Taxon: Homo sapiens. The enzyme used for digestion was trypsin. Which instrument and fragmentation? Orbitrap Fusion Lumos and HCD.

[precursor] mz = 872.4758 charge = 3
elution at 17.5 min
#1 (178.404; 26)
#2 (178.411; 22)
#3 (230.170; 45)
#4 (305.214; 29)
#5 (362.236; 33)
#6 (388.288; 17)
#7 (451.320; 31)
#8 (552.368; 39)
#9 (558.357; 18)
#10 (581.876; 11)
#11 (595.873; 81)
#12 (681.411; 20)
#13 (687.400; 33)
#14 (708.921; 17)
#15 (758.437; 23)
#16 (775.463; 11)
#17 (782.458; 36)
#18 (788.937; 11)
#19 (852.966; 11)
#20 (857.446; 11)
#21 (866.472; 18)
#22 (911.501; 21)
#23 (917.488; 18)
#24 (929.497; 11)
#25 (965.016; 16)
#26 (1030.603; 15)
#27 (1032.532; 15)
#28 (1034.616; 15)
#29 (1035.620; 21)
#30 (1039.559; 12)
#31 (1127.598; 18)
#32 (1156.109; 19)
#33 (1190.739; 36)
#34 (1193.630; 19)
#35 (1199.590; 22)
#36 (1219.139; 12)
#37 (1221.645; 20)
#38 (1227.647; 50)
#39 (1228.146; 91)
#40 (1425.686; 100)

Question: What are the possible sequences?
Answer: [+304.2071]-GPVEAK[+304.2071]PEC[+57.0215]QETETK[+304.2071]
Confidence: 0.99
Other possibilities: nothing close

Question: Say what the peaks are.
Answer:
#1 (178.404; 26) n/a
#2 (178.411; 22) n/a
#3 (230.170; 45) n/a
#4 (305.214; 29) intact tag
#5 (362.236; 33) b1
#6 (388.288; 17) n/a
#7 (451.320; 31) y1
#8 (552.368; 39) y2
#9 (558.357; 18) b3
#10 (581.876; 11) n/a
#11 (595.873; 81) b6^2
#12 (681.411; 20) y3
#13 (687.400; 33) b4
#14 (708.921; 17) b8^2
#15 (758.437; 23) b5
#16 (775.463; 11) n/a
#17 (782.458; 36) y4
#18 (788.937; 11) b9^2
#19 (852.966; 11) b10^2
#20 (857.446; 11) n/a
#21 (866.472; 18) p-H2O^3
#22 (911.501; 21) y5
#23 (917.488; 18) b11^2
#24 (929.497; 11) y10^2
#25 (965.016; 16) y11^2
#26 (1030.603; 15) n/a
#27 (1032.532; 15) b13^2
#28 (1034.616; 15) n/a
#29 (1035.620; 21) n/a
#30 (1039.559; 12) y6
#31 (1127.598; 18) y14^2
#32 (1156.109; 19) n/a
#33 (1190.739; 36) b6
#34 (1193.630; 19) n/a
#35 (1199.590; 22) y7
#36 (1219.139; 12) n/a
#37 (1221.645; 20) n/a
#38 (1227.647; 50) n/a
#39 (1228.146; 91) n/a
#40 (1425.686; 100) y9

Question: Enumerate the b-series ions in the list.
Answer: b1, b3, b4, b5, b6, b8, b9, b10, b11 and b13.

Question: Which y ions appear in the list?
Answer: y1, y2, y3, y4, y5, y6, y7, y9, y10, y11 and y14.